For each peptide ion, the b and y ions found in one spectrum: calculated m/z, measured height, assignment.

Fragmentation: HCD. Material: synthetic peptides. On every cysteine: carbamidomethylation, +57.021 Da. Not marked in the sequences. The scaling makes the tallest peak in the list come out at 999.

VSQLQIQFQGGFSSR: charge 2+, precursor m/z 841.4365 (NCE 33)
175.119	999	y1
187.108	107	b2
315.166	279	b3
428.250	171	b4
556.309	114	b5
610.294	351	y6
738.353	399	y7
885.421	522	y8
1013.480	703	y9
1126.564	777	y10
1254.623	508	y11
1367.707	217	y12

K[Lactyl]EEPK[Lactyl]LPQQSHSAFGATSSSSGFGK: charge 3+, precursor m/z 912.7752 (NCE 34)
147.113	544	y1
204.134	277	y2
330.166	787	b2
408.224	266	y4
459.209	800	b3
495.256	196	y5
857.400	205	y9
869.461	558	b6
904.944	469	b15(2+)
934.432	999	y19(2+)
985.458	238	y11
990.974	328	y20(2+)
990.987	328	b17(2+)
1132.527	206	y12
1139.559	383	y22(2+)
1203.564	231	y13
1290.596	298	y14
1427.655	192	y15

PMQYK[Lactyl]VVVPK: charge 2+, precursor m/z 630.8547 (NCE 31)
147.113	440	y1
229.101	302	b2
244.166	999	y2
343.234	108	y3
357.159	257	b3
360.673	44	b5(2+)
410.207	16	b6(2+)
442.302	35	y4
509.276	25	b8(2+)
520.222	38	b4
541.371	65	y5
720.339	96	b5
741.487	31	y6
819.407	234	b6
904.550	76	y7
918.475	174	b7
1017.544	29	b8
1032.609	140	y8
1163.649	79	y9

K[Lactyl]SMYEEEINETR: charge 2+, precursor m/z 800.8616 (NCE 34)
175.119	179	y1
276.167	342	y2
288.155	571	b2
405.209	82	y3
419.196	619	b3
485.197	38	b7(2+)
519.252	319	y4
582.259	33	b4
632.336	293	y5
711.302	27	b5
761.379	374	y6
840.344	9	b6
890.421	609	y7
969.387	10	b7
1019.464	832	y8
1182.527	999	y9
1313.568	796	y10
1400.600	575	y11

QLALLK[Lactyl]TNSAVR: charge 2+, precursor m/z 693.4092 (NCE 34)
175.119	203	y1
242.150	297	b2
274.187	32	y2
313.187	393	b3
345.224	30	y3
424.235	38	y7(2+)
426.271	69	b4
432.257	55	y4
480.777	39	y8(2+)
537.319	11	y9(2+)
539.355	15	b5
546.299	187	y5
647.347	703	y6
847.463	999	y7
960.547	900	y8
1073.631	537	y9
1144.668	926	y10
1257.753	58	y11

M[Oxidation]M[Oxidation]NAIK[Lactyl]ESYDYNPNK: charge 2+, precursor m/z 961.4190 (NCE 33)
147.113	133	y1
261.156	154	y2
295.078	490	b2
358.208	999	y3
409.121	396	b3
472.251	347	y4
480.158	954	b4
565.243	164	y9(2+)
593.242	180	b5
635.315	412	y5
750.342	177	y6
913.405	135	y7
1000.437	371	y8
1129.480	455	y9
1329.596	710	y10
1442.680	265	y11
1513.717	118	y12
1627.760	125	y13

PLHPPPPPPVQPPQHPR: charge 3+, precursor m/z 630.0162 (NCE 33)
175.119	60	y1
211.144	12	b2
271.658	184	b5(2+)
272.172	85	y2
317.675	78	y5(2+)
320.184	615	b6(2+)
348.203	156	b3
366.201	294	y6(2+)
368.711	661	b7(2+)
409.231	41	y3
417.237	418	b8(2+)
445.256	54	b4
465.763	44	b9(2+)
515.298	16	b10(2+)
528.291	26	y9(2+)
537.289	38	y4
542.309	132	b5
576.817	149	y10(2+)
579.327	16	b11(2+)
625.344	99	y11(2+)
634.342	219	y5
639.361	88	b6
673.870	151	y12(2+)
676.380	23	b13(2+)
722.396	53	y13(2+)
731.395	999	y6
736.414	47	b7
770.923	21	y14(2+)
833.467	21	b8
859.453	256	y7
958.522	103	y8
1029.588	94	b10
1055.574	302	y9
1152.627	131	y10
1157.647	47	b11
1249.680	46	y11
1346.733	31	y12